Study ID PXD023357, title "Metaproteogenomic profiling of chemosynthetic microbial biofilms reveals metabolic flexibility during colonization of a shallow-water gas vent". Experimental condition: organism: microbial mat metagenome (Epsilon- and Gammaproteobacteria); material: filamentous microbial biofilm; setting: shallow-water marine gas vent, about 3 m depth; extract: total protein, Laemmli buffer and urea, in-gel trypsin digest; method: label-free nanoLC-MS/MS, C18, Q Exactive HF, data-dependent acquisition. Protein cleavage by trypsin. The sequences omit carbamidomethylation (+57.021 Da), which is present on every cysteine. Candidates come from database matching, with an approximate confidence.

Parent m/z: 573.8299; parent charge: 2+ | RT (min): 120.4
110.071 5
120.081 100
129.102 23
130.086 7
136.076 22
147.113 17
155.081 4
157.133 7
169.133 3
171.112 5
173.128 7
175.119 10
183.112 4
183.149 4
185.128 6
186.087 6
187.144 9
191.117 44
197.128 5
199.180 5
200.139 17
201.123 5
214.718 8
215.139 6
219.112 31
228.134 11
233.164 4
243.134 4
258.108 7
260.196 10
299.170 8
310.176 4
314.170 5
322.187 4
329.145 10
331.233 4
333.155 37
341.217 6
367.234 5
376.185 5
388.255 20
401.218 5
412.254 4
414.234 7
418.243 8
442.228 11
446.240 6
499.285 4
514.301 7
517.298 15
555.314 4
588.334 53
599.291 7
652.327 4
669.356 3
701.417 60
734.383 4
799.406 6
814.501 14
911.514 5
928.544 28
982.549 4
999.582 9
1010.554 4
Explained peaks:
- 147.113: y1 +K
- 260.196: y2 +L
- 331.233: y3 +A
- 388.255: y4 +G
- 517.298: y5 +E
- 588.334: y6 +A
- 701.417: y7 +L
- 814.501: y8 +L
- 928.544: y9 +N
- 999.582: y10 +A
- 219.112: b2 +FA
- 333.155: b3 +N
- 446.240: b4 +L
- 129.102: y1-H2O
- 130.086: y1-NH3
- 499.285: y5-H2O
- 911.514: y9-NH3
- 191.117: a2
- 418.243: a4
- 157.133: int. LA-CO
- 185.128: int. LA
- 186.087: int. AN
- 200.139: int. NL-CO
- 228.134: int. NL
- 258.108: int. AEG
- 299.170: int. ANL
- 314.170: int. LAE
- 329.145: int. AEGA
- 341.217: int. NLL
- 412.254: int. ANLL
- 120.081: immonium F
Match: FANLLAEGALK
How sure: 99%
Modified residues: none
Molecular formula: C53H87N13O15
Calculated monoisotopic mass: 1145.6445 Da
Intensity explained: 75%
Backbone bonds with an ion: 10 of 10
Order not shown by the fragments: none